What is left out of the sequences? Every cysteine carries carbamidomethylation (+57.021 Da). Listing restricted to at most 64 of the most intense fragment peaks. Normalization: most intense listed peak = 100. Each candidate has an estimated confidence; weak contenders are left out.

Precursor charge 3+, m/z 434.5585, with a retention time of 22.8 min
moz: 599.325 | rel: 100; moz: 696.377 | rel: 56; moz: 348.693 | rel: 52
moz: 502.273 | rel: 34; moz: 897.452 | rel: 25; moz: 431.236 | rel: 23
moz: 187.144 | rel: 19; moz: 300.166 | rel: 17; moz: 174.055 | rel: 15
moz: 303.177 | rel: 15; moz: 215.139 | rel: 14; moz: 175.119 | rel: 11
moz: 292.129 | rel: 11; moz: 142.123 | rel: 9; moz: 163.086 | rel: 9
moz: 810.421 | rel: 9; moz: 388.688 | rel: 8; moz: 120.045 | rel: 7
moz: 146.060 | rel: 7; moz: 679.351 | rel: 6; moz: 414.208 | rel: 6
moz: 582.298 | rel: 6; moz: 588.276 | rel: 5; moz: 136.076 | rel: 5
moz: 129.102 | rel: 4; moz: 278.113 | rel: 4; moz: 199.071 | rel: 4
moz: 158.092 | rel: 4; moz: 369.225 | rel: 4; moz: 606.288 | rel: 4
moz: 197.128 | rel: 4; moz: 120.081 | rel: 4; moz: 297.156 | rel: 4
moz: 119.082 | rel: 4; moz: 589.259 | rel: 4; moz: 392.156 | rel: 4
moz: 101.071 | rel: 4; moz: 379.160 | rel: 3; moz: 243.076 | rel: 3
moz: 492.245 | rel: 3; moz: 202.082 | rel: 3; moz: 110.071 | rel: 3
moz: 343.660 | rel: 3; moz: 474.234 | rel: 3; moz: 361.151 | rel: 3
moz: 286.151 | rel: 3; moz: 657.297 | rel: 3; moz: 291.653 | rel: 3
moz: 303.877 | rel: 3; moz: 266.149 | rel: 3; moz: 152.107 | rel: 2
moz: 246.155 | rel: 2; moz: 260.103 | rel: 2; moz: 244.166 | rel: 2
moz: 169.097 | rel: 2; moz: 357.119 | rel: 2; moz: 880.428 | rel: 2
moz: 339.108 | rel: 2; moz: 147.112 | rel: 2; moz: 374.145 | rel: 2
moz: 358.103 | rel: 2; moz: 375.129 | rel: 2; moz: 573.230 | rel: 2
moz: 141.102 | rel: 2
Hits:
1) ITW[Trp->Kynurenin]SNPPAQGAR (confidence 0.90)
Chemical formula: C56H88N18O18 | Explained intensity: 81% | Cleavages seen: 10 of 11 | Taxon: Homo sapiens | Measured neutral mass: 1300.654 Da | Order not shown by the fragments: I1-T2
Assigned peaks:
101.071 → Imm-Q
141.102 → int. PA-CO
158.092 → y1-NH3
169.097 → int. PA
175.119 → y1
187.144 → a2
197.128 → b2-H2O
202.082 → int. SN
215.139 → b2
246.155 → y2
260.103 → int. W[Trp->Kynurenin]S-H2O
266.149 → int. PPA
278.113 → int. W[Trp->Kynurenin]S
286.151 → y3-NH3
291.653 → y6-NH3²⁺
292.129 → int. TW[Trp->Kynurenin]
297.156 → int. PAQ
300.166 → y6²⁺
303.177 → y3
348.693 → y7²⁺
361.151 → int. TW[Trp->Kynurenin]S-H2O
374.145 → int. W[Trp->Kynurenin]SN-H2O
379.160 → int. TW[Trp->Kynurenin]S
392.156 → int. W[Trp->Kynurenin]SN
414.208 → y4-NH3
431.236 → y4
474.234 → b4-H2O
492.245 → b4
502.273 → y5
582.298 → y6-NH3
588.276 → b5-H2O
589.259 → b5-NH3
599.325 → y6
606.288 → b5
679.351 → y7-NH3
696.377 → y7
810.421 → y8
880.428 → y9-NH3
897.452 → y9

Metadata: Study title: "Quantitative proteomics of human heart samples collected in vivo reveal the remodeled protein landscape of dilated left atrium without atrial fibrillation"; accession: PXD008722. Sample origin: Homo sapiens. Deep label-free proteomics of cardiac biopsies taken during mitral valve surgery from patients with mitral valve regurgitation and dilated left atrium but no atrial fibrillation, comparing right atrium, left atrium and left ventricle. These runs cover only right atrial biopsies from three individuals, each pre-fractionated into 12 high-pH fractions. The sample: material: right atrium biopsy; clinical group: mitral valve regurgitation; fraction: 7. Digestion of the proteins employed trypsin. Instrument used: Q Exactive. Fragmentation used: HCD.